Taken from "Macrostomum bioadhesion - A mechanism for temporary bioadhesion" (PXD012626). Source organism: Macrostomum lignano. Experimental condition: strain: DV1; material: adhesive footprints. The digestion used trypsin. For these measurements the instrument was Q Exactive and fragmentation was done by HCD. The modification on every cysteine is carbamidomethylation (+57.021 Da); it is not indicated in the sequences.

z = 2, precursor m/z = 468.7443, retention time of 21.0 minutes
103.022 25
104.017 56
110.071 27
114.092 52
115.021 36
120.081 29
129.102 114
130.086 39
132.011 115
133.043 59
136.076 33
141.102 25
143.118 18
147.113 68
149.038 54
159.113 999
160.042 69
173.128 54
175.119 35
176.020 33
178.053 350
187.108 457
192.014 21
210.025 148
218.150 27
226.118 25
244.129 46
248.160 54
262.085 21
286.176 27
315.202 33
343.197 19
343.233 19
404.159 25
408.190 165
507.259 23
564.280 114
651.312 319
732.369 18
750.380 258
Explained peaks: 159.11 a2; 187.11 b2; 651.31 y6; 750.38 y7; 408.19 y3; 564.28 y5; 129.10 y1-18; 147.11 y1; 133.04 C(cam) immonium; 248.16 y2; 244.13 internal VSG; 130.09 y1-17; 286.18 b3; 404.16 internal SGVC; 226.12 internal VSG-18; 507.26 y4; 262.09 internal CT; 343.20 internal VVSG; 732.37 y7-18
Interpretation: SVVSGVCTK
Probability: 99%
Mods: only the fixed ones
Molecular formula: C38H69N11O14S
Precursor mass error: -0.6 ppm
Bond coverage: 7 of 8
Observed mass: 935.474 Da